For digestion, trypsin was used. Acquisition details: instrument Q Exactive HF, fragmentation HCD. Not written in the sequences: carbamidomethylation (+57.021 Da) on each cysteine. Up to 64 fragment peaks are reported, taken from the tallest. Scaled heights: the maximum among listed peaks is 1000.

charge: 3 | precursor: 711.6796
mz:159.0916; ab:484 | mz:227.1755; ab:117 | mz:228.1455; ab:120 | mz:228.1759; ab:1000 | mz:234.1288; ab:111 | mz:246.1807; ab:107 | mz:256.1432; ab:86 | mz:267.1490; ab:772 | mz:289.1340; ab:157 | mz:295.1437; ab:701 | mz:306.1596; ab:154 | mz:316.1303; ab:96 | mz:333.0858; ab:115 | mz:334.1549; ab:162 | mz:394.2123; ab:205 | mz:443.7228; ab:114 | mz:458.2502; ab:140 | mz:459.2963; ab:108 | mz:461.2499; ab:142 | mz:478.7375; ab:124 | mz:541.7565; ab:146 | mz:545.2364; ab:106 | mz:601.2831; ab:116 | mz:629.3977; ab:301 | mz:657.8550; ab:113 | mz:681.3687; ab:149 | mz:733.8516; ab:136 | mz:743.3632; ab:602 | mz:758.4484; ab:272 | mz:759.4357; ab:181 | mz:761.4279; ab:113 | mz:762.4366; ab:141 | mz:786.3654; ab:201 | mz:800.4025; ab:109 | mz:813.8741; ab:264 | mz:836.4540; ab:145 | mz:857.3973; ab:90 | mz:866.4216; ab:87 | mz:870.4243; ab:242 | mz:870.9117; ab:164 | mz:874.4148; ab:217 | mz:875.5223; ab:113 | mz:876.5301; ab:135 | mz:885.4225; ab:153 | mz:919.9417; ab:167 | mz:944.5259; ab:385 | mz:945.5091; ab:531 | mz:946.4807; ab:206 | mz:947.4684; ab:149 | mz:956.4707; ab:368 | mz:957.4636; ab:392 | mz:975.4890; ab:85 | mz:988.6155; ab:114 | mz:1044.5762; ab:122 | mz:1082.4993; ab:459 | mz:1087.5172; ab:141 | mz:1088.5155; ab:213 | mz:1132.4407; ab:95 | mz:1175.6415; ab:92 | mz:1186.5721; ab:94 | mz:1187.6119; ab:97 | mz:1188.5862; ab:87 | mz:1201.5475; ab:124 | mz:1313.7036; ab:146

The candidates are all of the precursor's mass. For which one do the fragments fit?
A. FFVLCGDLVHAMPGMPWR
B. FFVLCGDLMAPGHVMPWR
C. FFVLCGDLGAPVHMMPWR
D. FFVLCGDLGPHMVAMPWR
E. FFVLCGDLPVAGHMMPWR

A, FFVLCGDLVHAMPGMPWR. Ion types: b and y; matched: 12 for A, 7 for B, 10 for C, 7 for D and 8 for E.

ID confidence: 99%
Marked peaks:
458.25,y3
743.36,y6
874.41,y7
1082.50,y9
541.76,y9++
733.85,y13++
813.87,y14++
870.42,y15++
919.94,y16++
295.14,b2
394.21,b3
1188.59,b10
267.15,a2
333.09,internal CGD
159.09,W immonium